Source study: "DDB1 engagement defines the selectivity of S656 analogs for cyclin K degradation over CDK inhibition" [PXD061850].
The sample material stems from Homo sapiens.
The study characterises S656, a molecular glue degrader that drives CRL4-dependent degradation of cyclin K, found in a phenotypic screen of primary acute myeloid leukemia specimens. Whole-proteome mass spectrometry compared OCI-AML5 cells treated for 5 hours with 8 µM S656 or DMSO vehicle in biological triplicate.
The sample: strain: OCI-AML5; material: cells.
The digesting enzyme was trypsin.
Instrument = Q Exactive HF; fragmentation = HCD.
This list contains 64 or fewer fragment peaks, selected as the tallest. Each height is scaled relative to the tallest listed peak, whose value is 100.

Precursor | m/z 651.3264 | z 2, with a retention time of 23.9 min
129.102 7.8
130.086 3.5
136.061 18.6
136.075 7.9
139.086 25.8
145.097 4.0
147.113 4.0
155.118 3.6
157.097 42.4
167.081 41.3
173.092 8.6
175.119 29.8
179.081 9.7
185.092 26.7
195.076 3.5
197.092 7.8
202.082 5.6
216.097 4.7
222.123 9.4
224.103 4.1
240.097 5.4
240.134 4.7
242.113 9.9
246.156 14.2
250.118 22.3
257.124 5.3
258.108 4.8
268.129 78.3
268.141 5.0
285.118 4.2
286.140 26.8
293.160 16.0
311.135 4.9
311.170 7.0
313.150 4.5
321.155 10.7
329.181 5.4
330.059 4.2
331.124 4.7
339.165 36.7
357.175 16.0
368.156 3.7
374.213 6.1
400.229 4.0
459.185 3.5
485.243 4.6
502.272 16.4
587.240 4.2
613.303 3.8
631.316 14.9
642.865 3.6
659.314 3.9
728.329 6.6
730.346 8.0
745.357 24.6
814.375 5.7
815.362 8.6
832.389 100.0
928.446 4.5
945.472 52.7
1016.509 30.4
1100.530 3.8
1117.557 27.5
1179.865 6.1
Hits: {"(+26.02)-ASTALSNEQQAR": "90%"}
Calculated monoisotopic mass: 1300.6371 Da | Mass error: +0.8 ppm | Bond coverage: 10 of 11 | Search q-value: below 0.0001 | Source protein: Nucleoprotein TPR (TPR, P12270) | Precursor neutral mass: 1300.638 Da | Order taken from the database: A1-S2
Peak annotations: 832.389 -> y7 | 268.129 -> b3-H2O | 945.472 -> y8 | 157.097 -> a2 | 167.081 -> b2-H2O | 339.165 -> b4-H2O | 1016.509 -> y9 | 175.119 -> y1 | 1117.557 -> y10 | 286.140 -> b3 | 185.092 -> b2 | 745.357 -> y6 | 502.272 -> y4 | 357.175 -> b4 | 631.316 -> y5 | 246.156 -> y2 | 815.362 -> y7-NH3 | 173.092 -> internal TA | 728.329 -> y6-NH3 | 374.213 -> y3 | 814.375 -> y7-H2O | 202.082 -> internal SN | 240.097 -> internal EQ-H2O | 329.181 -> a4 | 257.124 -> internal QQ | 258.108 -> internal EQ | 331.124 -> internal SNE | 485.243 -> y4-NH3 | 145.097 -> internal TA-CO | 1100.530 -> y10-NH3 | 613.303 -> y5-H2O | 459.185 -> internal SNEQ